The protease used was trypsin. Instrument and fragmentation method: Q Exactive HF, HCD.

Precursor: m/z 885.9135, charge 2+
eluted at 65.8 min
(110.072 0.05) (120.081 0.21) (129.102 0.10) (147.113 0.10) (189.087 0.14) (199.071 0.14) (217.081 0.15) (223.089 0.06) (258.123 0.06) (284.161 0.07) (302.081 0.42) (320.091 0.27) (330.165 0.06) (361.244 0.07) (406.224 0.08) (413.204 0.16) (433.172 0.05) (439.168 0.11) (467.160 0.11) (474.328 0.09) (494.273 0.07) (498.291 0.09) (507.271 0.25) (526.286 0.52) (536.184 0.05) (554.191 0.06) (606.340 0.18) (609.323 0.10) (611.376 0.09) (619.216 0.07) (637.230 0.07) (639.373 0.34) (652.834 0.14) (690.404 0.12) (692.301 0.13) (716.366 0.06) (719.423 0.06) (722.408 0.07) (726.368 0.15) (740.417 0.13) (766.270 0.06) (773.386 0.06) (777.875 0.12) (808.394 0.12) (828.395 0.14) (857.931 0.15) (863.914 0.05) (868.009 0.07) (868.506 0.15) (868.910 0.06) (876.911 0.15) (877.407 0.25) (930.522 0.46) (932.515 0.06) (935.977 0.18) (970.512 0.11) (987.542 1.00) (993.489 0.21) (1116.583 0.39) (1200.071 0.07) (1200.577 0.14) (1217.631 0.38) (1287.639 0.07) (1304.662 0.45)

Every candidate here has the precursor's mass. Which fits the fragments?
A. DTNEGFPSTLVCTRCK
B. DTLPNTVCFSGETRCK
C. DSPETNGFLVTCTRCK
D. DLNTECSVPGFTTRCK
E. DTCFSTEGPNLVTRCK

E - DTCFSTEGPNLVTRCK.

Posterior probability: 99%
What each peak is:
  147.113 y1
  406.224 y3
  507.271 y4
  606.340 y5
  719.423 y6
  930.522 y8
  987.542 y9
  494.273 y9(2+)
  1116.583 y10
  1217.631 y11
  609.323 y11(2+)
  1304.662 y12
  652.834 y12(2+)
  726.368 y13(2+)
  777.875 y14(2+)
  828.395 y15(2+)
  217.081 b2
  320.091 b3
  467.160 b4
  554.191 b5
  129.102 y1-H2O
  970.512 y9-NH3
  1287.639 y12-NH3
  199.071 b2-H2O
  302.081 b3-H2O
  536.184 b5-H2O
  637.230 b6-H2O
  766.270 b7-H2O
  189.087 a2
  439.168 a4
  876.911 parent-H2O(2+)
  877.407 parent-NH3(2+)
  120.081 immonium F